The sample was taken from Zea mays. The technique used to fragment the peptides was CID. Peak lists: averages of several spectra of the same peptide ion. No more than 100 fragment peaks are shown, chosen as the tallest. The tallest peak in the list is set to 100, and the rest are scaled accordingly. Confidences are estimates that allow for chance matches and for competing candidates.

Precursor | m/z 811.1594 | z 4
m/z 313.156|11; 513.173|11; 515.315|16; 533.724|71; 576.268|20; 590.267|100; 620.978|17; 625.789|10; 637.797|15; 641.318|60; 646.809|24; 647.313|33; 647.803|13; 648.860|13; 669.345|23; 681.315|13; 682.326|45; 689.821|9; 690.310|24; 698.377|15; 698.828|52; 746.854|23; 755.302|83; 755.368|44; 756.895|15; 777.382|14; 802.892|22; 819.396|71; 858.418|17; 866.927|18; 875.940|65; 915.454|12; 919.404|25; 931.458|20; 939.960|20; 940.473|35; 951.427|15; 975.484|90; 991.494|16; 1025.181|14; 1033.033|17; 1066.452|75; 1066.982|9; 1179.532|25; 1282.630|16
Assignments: 515.32 [y5] | 641.32 [y13²⁺] | 698.83 [y14²⁺ +D] | 755.37 [y15²⁺ +L] | 819.40 [y16²⁺ +Q] | 875.94 [y17²⁺ +L] | 939.96 [y18²⁺ +Q] | 975.48 [y19²⁺ +A] | 513.17 [b5] | 755.30 [b7 +EI] | 951.43 [b9 +PV] | 1066.45 [b10 +D] | 533.72 [b10²⁺] | 1179.53 [b11 +I] | 590.27 [b11²⁺] | 646.81 [b12²⁺ +I] | 682.33 [b13²⁺ +A] | 802.89 [b15²⁺ +QL] | 866.93 [b16²⁺ +Q] | 689.82 [y14-H2O²⁺] | 690.31 [y14-NH3²⁺] | 746.85 [y15-NH3²⁺] | 931.46 [y18-NH3²⁺] | 637.80 [b12-H2O²⁺] | 858.42 [b16-NH3²⁺] | 647.31 [b12²⁺ 13C] | 940.47 [y18²⁺ 13C]
Best hit: GAC(cam)HSEIPVDIIAQLQLDPTSGTADHPAISK, high
Explained intensity: 80%
Bond coverage: 13 of 30
Order not shown by the fragments: G1-S5, E6-I7, P8-V9, P19-H26, P27-K31